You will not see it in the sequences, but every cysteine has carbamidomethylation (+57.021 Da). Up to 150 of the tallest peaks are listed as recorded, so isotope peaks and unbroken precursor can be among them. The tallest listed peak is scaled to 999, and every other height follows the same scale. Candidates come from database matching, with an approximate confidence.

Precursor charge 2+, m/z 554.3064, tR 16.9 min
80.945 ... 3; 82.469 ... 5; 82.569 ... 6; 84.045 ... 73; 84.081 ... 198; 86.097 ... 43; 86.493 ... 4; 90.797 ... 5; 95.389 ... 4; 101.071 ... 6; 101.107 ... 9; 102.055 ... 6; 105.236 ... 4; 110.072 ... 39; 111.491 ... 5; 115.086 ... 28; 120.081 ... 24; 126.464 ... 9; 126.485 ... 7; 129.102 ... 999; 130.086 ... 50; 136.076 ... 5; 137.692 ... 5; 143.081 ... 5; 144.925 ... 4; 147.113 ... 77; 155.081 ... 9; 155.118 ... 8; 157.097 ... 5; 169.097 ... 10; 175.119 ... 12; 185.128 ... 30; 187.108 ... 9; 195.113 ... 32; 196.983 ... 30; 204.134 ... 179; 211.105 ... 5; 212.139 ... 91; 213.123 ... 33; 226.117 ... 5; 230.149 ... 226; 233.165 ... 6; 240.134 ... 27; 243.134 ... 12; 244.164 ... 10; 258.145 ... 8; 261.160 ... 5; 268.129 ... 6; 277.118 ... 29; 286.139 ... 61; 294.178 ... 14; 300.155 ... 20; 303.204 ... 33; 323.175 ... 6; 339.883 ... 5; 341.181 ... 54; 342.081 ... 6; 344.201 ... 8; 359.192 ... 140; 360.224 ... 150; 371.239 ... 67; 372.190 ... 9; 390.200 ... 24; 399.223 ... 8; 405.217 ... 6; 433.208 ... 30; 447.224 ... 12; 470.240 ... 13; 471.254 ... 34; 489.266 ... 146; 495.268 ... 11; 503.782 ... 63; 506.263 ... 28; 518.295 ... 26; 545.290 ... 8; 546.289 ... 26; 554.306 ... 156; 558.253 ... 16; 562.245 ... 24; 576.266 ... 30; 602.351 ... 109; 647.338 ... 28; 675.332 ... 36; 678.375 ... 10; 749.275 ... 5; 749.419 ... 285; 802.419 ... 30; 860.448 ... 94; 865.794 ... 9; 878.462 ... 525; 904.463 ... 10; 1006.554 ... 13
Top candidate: TKEFIEGVGK - near certain, 99%
PTMs: none; Theoretical neutral mass: 1106.5972 Da; Explained intensity: 86%; Source protein: Uncharacterized protein (SMACR_03121, A0A8S8ZUC4); Taxon: Sordaria macrospora; Neutral mass: 1106.598 Da
Assignments:
147.113 y1
204.134 y2
303.204 y3
360.224 y4
489.266 y5
602.351 y6
749.419 y7
878.462 y8
1006.554 y9
503.782 y9++
230.149 b2
359.192 b3
506.263 b4
129.102 y1-H2O
130.086 y1-NH3
187.108 y2-NH3
471.254 y5-H2O
860.448 y8-H2O
495.268 y9-NH3++
212.139 b2-H2O
213.123 b2-NH3
341.181 b3-H2O
554.306 parent++
157.097 int(GV)
233.165 int(FI-CO)
240.134 int(KE-H2O)
243.134 int(IE)
258.145 int(KE)
261.160 int(FI)
268.129 int(EGV-H2O)
277.118 int(EF)
286.139 int(EGV)
300.155 int(IEG)
372.190 int(EFI-H2O)
390.200 int(EFI)
399.223 int(IEGV)
447.224 int(FIEG)
518.295 int(KEFI)
84.045 imm. E-H2O
84.081 imm. K-NH3
86.097 imm. L/I
101.107 imm. K
102.055 imm. E
120.081 imm. F

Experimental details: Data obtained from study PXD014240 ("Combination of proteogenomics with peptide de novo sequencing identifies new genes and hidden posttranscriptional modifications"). Derived from Sordaria macrospora. Mycelium ground in liquid nitrogen, buffer extraction, ethanol precipitation, trypsin or GluC digestion; fractionated peptides on Ultimate 3000 nanoLC with Q Exactive HF, or unfractionated on Orbitrap Fusion Lumos for label-free quantification and PRM; PEAKS searches. The sample: strain: R19027 (wild type); genotype: wild type; genome: PRJNA391581; material: mycelium; time: 7 days; medium: BMM liquid medium; method: trypsin digestion, pH 8. Protein cleavage by trypsin.